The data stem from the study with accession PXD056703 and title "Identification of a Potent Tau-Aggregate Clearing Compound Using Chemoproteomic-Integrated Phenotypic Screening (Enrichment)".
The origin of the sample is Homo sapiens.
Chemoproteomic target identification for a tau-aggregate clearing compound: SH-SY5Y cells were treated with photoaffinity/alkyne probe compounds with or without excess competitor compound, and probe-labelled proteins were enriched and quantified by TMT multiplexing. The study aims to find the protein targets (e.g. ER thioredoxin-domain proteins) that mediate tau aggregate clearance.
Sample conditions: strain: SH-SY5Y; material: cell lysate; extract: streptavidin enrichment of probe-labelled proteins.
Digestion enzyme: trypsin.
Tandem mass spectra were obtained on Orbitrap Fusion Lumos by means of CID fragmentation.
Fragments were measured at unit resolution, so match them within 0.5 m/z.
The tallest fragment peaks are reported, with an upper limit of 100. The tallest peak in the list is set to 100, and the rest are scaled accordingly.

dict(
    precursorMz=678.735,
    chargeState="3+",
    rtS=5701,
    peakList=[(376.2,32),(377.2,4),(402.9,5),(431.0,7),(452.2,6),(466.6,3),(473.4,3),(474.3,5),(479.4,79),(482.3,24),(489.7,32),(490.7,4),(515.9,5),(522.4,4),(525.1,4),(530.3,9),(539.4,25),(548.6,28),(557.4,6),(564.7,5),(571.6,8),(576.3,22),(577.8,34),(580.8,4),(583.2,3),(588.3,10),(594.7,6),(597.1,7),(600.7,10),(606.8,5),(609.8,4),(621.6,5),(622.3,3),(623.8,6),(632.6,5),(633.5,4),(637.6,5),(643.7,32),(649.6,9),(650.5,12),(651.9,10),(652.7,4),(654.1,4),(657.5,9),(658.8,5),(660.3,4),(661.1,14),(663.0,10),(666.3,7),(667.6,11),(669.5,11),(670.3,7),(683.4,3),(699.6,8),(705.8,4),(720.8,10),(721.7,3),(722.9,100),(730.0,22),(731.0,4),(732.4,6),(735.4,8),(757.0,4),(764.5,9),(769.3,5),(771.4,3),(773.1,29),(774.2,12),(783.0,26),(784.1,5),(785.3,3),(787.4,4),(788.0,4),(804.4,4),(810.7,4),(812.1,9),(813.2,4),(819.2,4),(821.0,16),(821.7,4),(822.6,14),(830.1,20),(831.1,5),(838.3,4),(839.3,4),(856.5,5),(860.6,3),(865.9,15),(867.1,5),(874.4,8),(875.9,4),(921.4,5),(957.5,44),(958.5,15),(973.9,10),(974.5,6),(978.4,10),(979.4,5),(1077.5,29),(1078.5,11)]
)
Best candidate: HSVLGAAVSVGVPQGVSLK[+229.1629], probability 99%
PTMs: a TMT 6/10/11-plex tag on K19 | Cleavages seen: 8 of 18 | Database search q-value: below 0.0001 | Precursor neutral mass: 2033.183 Da | Order not fixed by the main ion series: H1-V8, S9-V10, G15-V16, S17-L18
Annotation: 376.2 -> y1 | 377.2 -> y1 13C | 479.4 -> y7^2 | 489.7 -> b11^2 | 530.3 -> b12-18^2 | 539.4 -> b12^2 | 557.4 -> y9^2 | 576.3 -> y3 | 650.5 -> y11^2 | 651.9 -> b14^2 | 720.8 -> b16-18^2 | 730.0 -> b16^2 | 732.4 -> y5 | 735.4 -> b8 or y13^2 | 764.5 -> b17-18^2 | 821.0 -> b18-18^2 | 830.1 -> b18^2 | 860.6 -> y6 | 921.4 -> b10 | 957.5 -> y7 | 958.5 -> y7 13C | 978.4 -> b11 | 979.4 -> b11 13C | 1077.5 -> b12 | 1078.5 -> b12 13C